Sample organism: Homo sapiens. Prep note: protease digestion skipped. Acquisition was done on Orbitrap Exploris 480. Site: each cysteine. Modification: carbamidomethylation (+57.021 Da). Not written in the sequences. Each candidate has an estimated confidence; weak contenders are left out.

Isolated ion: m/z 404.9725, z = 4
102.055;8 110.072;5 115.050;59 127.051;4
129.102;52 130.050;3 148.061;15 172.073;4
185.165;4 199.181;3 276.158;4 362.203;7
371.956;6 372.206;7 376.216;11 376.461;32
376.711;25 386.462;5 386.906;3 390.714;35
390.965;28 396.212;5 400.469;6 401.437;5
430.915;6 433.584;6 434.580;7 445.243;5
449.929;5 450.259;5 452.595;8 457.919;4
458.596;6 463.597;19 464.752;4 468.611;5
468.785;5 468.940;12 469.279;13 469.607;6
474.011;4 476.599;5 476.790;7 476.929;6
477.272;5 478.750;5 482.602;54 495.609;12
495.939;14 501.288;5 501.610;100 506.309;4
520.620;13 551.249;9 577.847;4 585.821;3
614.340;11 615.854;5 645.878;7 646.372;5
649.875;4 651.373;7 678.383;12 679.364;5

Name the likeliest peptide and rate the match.
GGGGSAGRKPLKSGMKE
Match probability: 99%

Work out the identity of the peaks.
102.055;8[imm. E] 110.072;5[unknown] 115.050;59[b2] 127.051;4[unknown]
129.102;52[unknown] 130.050;3[y1-18] 148.061;15[y1] 172.073;4[b3]
185.165;4[unknown] 199.181;3[unknown] 276.158;4[y2] 362.203;7[y14(4+)]
371.956;6[unknown] 372.206;7[unknown] 376.216;11[unknown] 376.461;32[y15(4+)]
376.711;25[y15(4+) iso1] 386.462;5[unknown] 386.906;3[unknown] 390.714;35[y16(4+)]
390.965;28[y16(4+) iso1] 396.212;5[unknown] 400.469;6[prec-18(4+)] 401.437;5[unknown]
430.915;6[unknown] 433.584;6[unknown] 434.580;7[y12(3+)] 445.243;5[y8(2+)]
449.929;5[unknown] 450.259;5[unknown] 452.595;8[unknown] 457.919;4[unknown]
458.596;6[unknown] 463.597;19[y13(3+)] 464.752;4[unknown] 468.611;5[unknown]
468.785;5[unknown] 468.940;12[unknown] 469.279;13[unknown] 469.607;6[unknown]
474.011;4[unknown] 476.599;5[unknown] 476.790;7[unknown] 476.929;6[unknown]
477.272;5[unknown] 478.750;5[unknown] 482.602;54[y14(3+)] 495.609;12[unknown]
495.939;14[unknown] 501.288;5[unknown] 501.610;100[y15(3+)] 506.309;4[unknown]
520.620;13[y16(3+)] 551.249;9[y5] 577.847;4[unknown] 585.821;3[unknown]
614.340;11[unknown] 615.854;5[y11(2+)] 645.878;7[unknown] 646.372;5[unknown]
649.875;4[unknown] 651.373;7[y12(2+)] 678.383;12[unknown] 679.364;5[unknown]